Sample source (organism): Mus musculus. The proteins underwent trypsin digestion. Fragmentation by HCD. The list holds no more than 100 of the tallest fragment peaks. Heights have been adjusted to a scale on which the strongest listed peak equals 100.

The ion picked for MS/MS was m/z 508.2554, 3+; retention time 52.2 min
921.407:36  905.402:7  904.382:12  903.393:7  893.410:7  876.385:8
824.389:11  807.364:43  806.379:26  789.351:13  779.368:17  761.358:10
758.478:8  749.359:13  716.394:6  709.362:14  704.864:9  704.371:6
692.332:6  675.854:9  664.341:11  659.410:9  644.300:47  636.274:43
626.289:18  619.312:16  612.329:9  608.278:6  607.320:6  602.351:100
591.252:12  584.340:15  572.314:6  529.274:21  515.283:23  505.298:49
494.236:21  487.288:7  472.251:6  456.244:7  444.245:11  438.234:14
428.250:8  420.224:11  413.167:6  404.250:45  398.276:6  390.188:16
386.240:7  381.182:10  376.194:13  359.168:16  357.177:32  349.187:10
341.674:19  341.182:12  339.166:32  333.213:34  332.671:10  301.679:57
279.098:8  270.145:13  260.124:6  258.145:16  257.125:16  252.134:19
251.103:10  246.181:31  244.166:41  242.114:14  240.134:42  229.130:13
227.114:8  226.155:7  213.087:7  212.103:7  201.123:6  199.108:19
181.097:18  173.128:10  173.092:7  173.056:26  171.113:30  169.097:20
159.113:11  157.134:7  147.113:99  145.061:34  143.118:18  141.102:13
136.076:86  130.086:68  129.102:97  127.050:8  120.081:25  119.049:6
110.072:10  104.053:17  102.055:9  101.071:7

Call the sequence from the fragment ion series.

With m/z 508.2554 and charge 3+, the precursor has a neutral mass of 1521.744 Da.

The y-ion series, read from the C-terminus, with a start of 19.018 (water plus a proton):
y1 147.113: +128.095 = K
y2 246.181: +99.068 = V
y3 333.213: +87.032 = S
y4 404.250: +71.037 = A
y5 505.298: +101.048 = T
y6 602.351: +97.053 = P
y7 716.394: +114.043 = N
Mass difference, last y ion to MH+: 806.36 = a stretch that the mass alone does not identify

The b ions, taken from the N-terminus, build up from a proton (1.007):
b2 173.056: +172.049 = a gap that fits D + G (order open)
b 529.274: +356.218 = a stretch that the mass alone does not identify
b 644.300: +115.026 = D
b 807.364: +163.064 = Y
b 921.407: +114.043 = N

These steps get as far as [172.049 Da][356.218 Da]DYNPTASVK, leaving the gaps open.

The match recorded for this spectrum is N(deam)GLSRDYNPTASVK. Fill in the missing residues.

172.049 Da is N(deam)G, whose residues add up to 172.048.
356.218 Da is LSR, whose residues add up to 356.217.
Peptide mass: 1521.742 Da (calculated).

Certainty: 0.98
Assignments: 129.102 = y1-H2O | 130.086 = y1-NH3 | 136.076 = immonium Y | 143.118 = int. GL-CO | 145.061 = a2 | 147.113 = y1 | 171.113 = int. GL | 173.056 = b2 | 173.092 = int. TA | 173.128 = int. LS-CO | 181.097 = int. PT-H2O | 199.108 = int. PT | 201.123 = int. LS | 212.103 = int. NP | 242.114 = int. TAS-H2O | 246.181 = y2 | 251.103 = int. DY-CO | 252.134 = int. PTA-H2O | 258.145 = a3 | 260.124 = int. TAS | 270.145 = int. PTA | 279.098 = int. DY | 301.679 = y6(2+) | 333.213 = y3 | 357.177 = int. PTAS | 359.168 = int. SRD | 386.240 = y4-H2O | 404.250 = y4 | 456.244 = int. PTASV | 472.251 = int. LSRD | 487.288 = y5-H2O | 505.298 = y5 | 529.274 = b5 | 584.340 = y6-H2O | 602.351 = y6 | 619.312 = y11(2+) | 626.289 = b6-H2O | 644.300 = b6 | 675.854 = y12(2+) | 704.371 = y13(2+) | 716.394 = y7 | 779.368 = a7 | 789.351 = b7-H2O | 807.364 = b7 | 893.410 = a8 | 903.393 = b8-H2O | 904.382 = b8-NH3 | 921.407 = b8